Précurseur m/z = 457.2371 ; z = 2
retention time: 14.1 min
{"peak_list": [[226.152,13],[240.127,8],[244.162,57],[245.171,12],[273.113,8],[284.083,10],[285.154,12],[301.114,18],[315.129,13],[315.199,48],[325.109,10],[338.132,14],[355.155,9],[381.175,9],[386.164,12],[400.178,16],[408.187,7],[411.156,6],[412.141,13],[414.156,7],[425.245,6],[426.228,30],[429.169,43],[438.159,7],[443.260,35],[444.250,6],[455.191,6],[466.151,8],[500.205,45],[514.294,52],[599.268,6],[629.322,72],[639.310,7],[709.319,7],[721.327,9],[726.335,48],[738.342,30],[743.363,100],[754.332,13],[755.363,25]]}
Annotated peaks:
y2	244.162
y3	315.199
y4	443.260
y5	514.294
y6	629.322
y7	743.363
b2	285.154
b3	400.178
b5	599.268
y2-H2O	226.152
y4-H2O	425.245
y4-NH3	426.228
y7-NH3	726.335
int(NDA)	301.114
int(DAQ)	315.129
int(DAQA)	386.164
int(NDAQ)	429.169
Leading candidate: (+57.02)-LNDAQAPK
Certainty: highly likely, 90%
Molecular formula: C38H64N12O14
Mass error: -7.5 ppm
Matched intensity: 68%
Backbone bonds with an ion: 6 of 7
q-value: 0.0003
Source protein: Immunoglobulin G-binding protein A (spa, P38507)
Residues whose order the peaks leave open: P7-K8

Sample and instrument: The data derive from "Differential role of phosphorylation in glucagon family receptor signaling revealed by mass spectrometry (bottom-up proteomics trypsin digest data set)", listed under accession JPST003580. The biological material was derived from Homo sapiens. Recorded for this sample: strain: FreeStyle 293-F; material: cells; treatment: vehicle (DMSO); time: 10 min. The protease used was trypsin.